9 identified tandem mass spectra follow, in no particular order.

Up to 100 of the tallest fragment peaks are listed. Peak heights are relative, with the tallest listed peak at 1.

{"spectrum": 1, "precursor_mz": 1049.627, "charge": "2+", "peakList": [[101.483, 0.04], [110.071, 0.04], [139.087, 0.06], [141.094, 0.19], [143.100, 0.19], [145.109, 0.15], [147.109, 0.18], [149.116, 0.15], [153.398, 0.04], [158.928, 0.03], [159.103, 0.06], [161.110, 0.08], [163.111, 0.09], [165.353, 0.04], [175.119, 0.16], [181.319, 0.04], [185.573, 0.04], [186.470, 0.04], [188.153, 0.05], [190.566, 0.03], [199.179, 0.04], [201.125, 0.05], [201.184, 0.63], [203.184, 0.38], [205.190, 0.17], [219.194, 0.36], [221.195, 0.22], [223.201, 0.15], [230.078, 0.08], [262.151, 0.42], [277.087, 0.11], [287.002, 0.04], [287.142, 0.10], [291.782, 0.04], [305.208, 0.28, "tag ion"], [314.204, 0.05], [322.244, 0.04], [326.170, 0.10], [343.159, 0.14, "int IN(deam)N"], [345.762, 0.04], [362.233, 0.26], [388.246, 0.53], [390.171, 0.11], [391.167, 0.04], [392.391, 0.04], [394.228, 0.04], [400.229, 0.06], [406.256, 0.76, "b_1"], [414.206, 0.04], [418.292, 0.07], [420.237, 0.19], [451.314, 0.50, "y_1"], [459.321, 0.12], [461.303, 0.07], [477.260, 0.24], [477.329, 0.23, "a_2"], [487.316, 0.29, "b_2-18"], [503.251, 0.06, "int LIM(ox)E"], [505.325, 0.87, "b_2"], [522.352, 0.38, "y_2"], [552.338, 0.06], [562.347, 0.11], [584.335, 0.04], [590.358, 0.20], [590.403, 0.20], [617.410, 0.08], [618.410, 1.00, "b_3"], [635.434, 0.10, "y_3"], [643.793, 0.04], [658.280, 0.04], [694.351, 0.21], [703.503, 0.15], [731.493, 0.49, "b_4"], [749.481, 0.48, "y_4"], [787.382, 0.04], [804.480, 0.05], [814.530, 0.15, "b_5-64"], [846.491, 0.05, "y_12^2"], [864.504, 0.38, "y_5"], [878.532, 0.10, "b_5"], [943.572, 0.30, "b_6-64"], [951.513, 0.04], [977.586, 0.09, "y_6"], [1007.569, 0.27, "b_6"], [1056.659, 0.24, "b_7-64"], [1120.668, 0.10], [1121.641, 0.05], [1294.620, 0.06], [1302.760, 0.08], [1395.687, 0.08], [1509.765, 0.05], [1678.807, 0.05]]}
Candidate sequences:
  (itraq8)-TVLIM(ox)ELIN(deam)NIAK(itraq8) with an M+1 precursor, 0.90
Monoisotopic mass: 2096.2376 Da
Species: Phaeodactylum tricornutum

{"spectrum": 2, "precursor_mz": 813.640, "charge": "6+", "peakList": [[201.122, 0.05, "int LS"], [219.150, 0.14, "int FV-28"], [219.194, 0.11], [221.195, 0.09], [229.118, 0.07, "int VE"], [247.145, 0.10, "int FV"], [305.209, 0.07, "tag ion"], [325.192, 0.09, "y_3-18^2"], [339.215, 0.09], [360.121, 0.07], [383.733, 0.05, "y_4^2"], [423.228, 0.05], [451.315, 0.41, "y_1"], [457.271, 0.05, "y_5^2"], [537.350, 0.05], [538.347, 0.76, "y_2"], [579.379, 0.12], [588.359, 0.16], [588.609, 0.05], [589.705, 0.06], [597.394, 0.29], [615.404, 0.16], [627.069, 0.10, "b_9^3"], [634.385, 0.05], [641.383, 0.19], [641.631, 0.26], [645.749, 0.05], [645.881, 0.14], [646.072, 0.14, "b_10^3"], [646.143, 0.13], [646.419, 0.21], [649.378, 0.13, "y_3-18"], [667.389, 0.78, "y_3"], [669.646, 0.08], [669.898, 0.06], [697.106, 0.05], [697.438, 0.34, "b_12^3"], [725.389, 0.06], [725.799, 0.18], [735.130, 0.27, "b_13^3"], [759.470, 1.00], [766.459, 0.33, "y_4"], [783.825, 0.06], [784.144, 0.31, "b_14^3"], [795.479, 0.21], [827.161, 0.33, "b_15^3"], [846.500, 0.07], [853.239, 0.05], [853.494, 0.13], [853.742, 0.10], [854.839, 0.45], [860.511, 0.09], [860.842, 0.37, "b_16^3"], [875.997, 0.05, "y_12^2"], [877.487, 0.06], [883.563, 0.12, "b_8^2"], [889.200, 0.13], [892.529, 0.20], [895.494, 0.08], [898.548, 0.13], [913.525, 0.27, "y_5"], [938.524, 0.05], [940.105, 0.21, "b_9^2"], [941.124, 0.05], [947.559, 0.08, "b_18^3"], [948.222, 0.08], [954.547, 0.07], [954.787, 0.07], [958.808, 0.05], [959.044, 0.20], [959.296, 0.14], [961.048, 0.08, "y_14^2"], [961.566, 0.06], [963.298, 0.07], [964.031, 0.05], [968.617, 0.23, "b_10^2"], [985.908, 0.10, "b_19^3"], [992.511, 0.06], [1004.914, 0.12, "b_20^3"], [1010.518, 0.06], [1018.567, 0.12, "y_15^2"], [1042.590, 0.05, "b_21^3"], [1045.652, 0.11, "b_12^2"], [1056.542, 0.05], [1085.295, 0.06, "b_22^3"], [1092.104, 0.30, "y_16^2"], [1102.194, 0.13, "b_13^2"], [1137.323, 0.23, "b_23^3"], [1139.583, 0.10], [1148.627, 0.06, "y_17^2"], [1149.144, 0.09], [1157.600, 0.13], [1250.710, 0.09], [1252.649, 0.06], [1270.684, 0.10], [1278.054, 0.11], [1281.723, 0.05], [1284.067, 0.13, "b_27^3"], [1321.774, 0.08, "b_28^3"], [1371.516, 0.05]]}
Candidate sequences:
  (itraq8)-K(itraq8)K(itraq8)APLSVELGPGIM(ox)ETIFDGIQRPLETIFVESK(itraq8) with an M+1 precursor, 0.99
Monoisotopic mass: 4874.7906 Da
Species: Phaeodactylum tricornutum

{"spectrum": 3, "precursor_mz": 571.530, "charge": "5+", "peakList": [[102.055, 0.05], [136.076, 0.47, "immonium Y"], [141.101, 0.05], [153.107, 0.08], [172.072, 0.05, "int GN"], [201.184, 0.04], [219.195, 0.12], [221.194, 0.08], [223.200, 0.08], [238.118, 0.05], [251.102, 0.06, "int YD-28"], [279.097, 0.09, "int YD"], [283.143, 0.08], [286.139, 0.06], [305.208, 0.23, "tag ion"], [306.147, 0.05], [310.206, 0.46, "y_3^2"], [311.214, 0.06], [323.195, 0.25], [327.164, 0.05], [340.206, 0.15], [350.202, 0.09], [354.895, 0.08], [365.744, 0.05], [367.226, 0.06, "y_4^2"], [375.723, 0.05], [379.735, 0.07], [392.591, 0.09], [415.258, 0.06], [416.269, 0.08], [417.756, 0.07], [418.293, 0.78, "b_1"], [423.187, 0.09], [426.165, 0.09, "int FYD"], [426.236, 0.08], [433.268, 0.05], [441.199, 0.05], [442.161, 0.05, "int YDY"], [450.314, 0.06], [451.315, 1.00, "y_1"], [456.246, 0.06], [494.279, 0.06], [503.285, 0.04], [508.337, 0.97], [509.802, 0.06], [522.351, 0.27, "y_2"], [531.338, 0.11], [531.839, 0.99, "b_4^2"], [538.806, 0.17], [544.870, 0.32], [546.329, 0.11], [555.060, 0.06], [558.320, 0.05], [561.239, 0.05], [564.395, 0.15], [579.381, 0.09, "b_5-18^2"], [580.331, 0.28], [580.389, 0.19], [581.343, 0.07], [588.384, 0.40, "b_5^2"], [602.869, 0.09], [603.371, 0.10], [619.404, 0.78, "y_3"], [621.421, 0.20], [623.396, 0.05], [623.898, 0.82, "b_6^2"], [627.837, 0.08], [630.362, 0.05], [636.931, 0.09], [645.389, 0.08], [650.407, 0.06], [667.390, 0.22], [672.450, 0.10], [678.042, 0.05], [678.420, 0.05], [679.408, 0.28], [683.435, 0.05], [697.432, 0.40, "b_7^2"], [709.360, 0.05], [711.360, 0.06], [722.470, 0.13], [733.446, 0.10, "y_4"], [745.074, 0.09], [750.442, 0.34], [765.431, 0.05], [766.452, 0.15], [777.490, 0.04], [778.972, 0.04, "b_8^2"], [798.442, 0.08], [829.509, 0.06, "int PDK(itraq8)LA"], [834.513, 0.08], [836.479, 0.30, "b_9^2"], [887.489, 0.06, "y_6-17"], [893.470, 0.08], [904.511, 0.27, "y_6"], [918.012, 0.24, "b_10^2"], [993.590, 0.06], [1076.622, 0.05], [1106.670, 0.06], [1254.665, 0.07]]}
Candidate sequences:
  (itraq8)-IPDK(itraq8)LAFYDYIGNNPAK(itraq8) with an M+2 precursor, 0.99
Monoisotopic mass: 2850.6048 Da
Species: Phaeodactylum tricornutum

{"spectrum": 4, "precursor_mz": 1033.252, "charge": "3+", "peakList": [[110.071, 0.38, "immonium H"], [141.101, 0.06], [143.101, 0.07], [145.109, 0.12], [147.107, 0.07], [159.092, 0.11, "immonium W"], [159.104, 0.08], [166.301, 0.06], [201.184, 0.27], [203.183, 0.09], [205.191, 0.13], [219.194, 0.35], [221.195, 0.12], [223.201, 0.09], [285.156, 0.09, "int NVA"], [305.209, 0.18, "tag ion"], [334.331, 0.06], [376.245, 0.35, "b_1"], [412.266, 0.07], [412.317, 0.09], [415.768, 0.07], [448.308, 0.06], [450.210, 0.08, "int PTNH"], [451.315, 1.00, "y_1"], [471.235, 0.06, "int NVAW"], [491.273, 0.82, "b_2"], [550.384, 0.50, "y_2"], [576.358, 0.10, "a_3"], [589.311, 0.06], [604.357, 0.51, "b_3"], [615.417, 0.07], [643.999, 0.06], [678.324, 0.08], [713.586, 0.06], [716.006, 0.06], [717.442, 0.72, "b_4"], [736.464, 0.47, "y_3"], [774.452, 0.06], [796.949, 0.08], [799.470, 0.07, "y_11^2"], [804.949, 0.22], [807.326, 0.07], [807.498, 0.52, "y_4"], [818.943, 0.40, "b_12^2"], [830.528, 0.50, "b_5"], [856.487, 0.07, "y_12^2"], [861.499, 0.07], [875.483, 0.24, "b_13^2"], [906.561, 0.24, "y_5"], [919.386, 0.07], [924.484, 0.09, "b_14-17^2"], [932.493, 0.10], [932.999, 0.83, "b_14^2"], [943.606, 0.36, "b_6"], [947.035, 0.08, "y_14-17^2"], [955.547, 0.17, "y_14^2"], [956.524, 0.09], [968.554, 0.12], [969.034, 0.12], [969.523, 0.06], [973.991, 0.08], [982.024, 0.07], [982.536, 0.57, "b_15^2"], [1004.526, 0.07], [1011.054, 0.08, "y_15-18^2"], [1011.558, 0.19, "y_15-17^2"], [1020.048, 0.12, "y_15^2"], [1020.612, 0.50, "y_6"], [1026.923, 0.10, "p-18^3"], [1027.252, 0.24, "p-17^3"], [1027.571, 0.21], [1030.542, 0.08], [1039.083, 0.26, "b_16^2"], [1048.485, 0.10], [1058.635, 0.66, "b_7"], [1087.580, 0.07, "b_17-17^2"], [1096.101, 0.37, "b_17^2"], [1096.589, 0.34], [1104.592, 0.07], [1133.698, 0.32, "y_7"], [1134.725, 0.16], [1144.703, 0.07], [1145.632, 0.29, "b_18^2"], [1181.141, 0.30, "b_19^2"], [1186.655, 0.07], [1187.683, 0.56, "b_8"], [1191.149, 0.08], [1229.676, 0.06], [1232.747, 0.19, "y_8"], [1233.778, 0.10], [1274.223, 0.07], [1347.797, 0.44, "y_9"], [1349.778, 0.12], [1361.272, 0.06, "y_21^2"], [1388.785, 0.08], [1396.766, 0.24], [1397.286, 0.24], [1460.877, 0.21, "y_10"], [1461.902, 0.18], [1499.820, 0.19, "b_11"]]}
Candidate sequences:
  (itraq8)-ADILLLDEPTNHLDVINVAWVK(itraq8) with an M+1 precursor, 0.99
Monoisotopic mass: 3095.7480 Da
Species: Phaeodactylum tricornutum

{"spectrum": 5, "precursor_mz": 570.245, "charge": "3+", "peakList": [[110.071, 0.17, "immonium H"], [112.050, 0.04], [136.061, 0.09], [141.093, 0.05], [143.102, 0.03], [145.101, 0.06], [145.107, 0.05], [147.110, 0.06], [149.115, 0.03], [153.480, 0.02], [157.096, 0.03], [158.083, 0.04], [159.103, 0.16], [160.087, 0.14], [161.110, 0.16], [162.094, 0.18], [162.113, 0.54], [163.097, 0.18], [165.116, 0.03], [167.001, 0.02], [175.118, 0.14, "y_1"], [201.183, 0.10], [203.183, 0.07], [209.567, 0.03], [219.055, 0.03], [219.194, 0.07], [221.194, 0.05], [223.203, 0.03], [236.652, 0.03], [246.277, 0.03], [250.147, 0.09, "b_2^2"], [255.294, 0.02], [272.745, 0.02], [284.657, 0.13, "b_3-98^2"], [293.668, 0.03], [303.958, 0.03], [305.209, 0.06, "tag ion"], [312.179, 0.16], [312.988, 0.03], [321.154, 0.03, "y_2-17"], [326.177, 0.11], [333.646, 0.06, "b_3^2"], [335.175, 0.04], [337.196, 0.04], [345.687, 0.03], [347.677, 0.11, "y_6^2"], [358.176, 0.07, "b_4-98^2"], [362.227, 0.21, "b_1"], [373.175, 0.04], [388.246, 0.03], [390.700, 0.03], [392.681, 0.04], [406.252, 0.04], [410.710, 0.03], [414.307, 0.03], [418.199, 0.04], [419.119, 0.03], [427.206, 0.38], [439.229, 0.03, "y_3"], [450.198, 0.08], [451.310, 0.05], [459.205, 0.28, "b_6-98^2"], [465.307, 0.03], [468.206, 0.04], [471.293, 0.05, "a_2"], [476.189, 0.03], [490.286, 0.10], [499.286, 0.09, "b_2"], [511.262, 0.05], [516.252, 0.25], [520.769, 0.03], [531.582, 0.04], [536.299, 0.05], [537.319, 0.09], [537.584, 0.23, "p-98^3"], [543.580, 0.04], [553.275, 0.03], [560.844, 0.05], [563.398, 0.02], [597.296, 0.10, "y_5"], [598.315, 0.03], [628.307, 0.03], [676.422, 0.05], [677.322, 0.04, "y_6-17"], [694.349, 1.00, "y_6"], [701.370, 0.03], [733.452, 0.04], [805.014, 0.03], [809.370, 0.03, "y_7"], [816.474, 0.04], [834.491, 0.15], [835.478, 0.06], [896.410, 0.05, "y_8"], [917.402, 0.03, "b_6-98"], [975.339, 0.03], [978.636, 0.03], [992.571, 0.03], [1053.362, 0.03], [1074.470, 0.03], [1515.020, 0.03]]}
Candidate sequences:
  (itraq8)-GHS(ph)M(ox)SDPGTTYR, 0.99
Monoisotopic mass: 1707.7231 Da
Species: Phaeodactylum tricornutum

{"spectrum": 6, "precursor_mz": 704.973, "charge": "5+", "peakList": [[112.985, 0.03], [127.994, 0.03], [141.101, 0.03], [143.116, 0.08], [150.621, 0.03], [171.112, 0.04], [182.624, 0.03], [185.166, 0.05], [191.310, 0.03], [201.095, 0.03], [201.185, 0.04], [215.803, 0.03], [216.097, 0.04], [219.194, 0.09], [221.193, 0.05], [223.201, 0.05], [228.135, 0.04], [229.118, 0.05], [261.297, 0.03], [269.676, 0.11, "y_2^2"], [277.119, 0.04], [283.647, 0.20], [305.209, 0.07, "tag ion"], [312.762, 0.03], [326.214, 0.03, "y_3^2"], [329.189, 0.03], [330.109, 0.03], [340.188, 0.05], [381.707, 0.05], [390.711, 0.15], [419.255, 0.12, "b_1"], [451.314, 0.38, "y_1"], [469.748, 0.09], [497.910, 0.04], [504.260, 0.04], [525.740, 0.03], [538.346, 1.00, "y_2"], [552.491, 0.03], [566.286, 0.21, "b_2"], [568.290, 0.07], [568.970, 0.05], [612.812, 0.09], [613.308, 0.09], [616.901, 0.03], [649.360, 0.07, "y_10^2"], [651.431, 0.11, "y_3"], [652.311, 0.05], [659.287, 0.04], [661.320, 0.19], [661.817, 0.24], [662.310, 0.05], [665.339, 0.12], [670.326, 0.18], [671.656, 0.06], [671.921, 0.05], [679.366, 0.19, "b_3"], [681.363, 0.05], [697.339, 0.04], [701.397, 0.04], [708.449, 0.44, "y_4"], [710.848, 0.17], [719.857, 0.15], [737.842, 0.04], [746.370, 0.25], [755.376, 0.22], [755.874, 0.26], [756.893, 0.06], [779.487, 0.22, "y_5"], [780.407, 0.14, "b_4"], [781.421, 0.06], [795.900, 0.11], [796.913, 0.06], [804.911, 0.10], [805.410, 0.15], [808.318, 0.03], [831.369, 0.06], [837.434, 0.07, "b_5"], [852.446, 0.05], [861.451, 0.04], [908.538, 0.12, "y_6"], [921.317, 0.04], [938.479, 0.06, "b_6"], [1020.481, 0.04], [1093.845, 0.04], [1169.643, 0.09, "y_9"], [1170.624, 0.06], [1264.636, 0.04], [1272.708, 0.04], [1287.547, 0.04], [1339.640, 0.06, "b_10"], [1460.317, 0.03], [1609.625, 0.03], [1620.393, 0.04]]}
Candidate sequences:
  (itraq8)-NM(ox)ITGTSQADVAVLVIDSSQGGFEAGISK(itraq8) with an M+1 precursor, 0.95
  (itraq8)-NM(ox)ITGTSQADVAVLVIDSSQ(deam)GGFEAGISK(itraq8), 0.05
A deamidated peptide is hard to tell from a heavier isotope of the unmodified one.
Monoisotopic mass: 3518.8388 Da
Species: Phaeodactylum tricornutum

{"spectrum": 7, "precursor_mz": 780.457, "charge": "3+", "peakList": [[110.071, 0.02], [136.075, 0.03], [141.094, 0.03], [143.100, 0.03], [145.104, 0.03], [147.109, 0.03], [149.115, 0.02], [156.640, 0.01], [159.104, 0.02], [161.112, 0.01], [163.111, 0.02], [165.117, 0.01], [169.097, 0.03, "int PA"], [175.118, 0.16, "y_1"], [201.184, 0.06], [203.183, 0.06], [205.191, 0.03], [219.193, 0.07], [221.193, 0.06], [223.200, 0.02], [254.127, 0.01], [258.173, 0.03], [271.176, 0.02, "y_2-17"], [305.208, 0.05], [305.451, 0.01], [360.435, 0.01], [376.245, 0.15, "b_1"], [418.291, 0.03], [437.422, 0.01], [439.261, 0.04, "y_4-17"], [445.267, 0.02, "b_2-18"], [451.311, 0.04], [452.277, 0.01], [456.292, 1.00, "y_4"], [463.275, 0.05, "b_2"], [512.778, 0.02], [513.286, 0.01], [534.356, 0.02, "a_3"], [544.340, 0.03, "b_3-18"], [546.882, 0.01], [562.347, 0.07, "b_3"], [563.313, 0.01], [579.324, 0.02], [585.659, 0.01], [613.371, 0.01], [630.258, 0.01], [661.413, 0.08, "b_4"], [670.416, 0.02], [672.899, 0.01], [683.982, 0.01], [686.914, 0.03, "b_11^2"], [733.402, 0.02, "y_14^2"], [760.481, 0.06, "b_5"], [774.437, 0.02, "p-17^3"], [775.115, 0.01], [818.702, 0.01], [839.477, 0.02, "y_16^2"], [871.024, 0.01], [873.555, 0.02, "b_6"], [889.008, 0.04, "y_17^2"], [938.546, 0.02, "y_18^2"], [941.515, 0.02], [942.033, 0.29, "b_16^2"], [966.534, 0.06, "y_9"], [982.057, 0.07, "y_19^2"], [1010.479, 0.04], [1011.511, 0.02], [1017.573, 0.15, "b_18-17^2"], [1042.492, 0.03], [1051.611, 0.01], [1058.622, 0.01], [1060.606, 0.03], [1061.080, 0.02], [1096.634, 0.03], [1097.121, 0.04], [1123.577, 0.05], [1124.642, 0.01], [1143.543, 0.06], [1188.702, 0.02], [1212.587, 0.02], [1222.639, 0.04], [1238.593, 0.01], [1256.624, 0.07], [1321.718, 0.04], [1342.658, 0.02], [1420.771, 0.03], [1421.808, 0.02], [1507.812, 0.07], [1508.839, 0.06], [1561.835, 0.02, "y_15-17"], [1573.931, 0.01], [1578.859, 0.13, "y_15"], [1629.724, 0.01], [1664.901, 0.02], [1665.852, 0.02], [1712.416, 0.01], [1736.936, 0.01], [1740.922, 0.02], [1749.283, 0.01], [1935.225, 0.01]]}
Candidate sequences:
  (itraq8)-ASVVVIGATNRPNAIDPALR with an M+1 precursor, 0.90
Monoisotopic mass: 2337.3435 Da
Species: Phaeodactylum tricornutum

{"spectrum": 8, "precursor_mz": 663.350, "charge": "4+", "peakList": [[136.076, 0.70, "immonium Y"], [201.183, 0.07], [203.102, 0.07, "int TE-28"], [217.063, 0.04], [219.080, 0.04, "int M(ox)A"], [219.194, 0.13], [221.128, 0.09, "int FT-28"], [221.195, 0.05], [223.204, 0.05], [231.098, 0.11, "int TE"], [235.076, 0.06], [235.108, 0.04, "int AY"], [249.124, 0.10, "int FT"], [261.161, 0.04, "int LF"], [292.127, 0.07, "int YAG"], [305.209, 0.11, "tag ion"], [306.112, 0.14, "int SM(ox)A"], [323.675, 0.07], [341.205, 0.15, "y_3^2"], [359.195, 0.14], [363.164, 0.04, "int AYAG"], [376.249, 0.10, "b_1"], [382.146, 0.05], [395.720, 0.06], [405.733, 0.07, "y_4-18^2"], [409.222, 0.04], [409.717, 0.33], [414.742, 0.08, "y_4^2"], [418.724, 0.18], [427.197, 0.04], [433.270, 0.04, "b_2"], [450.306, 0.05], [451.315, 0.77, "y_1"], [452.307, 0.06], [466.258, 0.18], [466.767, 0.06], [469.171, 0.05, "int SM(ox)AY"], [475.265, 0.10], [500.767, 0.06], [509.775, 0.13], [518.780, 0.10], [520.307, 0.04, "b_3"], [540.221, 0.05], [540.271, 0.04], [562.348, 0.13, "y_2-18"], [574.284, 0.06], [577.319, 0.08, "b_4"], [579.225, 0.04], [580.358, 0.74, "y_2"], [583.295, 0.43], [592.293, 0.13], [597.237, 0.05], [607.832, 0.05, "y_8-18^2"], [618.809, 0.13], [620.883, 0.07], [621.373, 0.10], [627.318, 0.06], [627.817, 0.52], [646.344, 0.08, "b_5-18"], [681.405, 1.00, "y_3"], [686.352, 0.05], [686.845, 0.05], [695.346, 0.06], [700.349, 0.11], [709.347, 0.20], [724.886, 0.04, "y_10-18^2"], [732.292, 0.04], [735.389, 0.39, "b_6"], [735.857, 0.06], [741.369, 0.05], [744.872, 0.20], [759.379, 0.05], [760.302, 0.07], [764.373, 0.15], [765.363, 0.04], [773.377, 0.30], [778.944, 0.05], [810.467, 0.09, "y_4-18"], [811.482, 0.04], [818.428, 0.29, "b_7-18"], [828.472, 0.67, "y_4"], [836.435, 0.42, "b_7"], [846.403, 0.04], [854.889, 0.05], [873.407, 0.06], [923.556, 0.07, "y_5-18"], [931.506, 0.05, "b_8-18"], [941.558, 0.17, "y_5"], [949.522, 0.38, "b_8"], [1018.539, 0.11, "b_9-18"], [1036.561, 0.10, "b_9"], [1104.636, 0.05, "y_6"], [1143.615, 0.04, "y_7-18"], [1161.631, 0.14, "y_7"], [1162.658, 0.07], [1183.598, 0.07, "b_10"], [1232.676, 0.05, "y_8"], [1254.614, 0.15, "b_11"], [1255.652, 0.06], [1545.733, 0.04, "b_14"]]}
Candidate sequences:
  (itraq8)-AGSGSATLSM(ox)AYAGYLFTEK(itraq8) with an M+1 precursor, 0.99
Monoisotopic mass: 2648.3617 Da
Species: Phaeodactylum tricornutum

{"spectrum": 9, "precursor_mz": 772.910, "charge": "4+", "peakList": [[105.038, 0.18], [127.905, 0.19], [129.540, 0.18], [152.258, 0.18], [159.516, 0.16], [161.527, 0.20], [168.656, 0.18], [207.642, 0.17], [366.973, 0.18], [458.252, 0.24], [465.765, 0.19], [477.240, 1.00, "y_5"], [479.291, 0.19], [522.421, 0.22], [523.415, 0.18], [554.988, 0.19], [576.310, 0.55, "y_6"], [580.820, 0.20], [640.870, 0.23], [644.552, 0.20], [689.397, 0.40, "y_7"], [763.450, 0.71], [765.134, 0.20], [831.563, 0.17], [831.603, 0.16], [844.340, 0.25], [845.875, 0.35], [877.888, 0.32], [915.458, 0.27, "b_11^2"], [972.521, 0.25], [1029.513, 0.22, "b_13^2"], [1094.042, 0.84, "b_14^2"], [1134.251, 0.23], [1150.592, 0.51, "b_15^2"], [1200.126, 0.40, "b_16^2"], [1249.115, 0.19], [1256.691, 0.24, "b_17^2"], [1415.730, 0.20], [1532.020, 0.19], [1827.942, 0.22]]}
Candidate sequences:
  (itraq8)-VM(ox)EDADLSK(itraq8)SEIDEIVLVGGSTR with an M+1 precursor, 0.85
Monoisotopic mass: 3086.6267 Da
Species: Phaeodactylum tricornutum

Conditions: Organism(s): Phaeodactylum tricornutum. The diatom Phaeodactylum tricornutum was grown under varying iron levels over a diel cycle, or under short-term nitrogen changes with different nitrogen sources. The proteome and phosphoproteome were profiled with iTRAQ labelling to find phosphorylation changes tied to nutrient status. The proteins were cleaved with trypsin. For these measurements the instrument was LTQ Orbitrap Velos.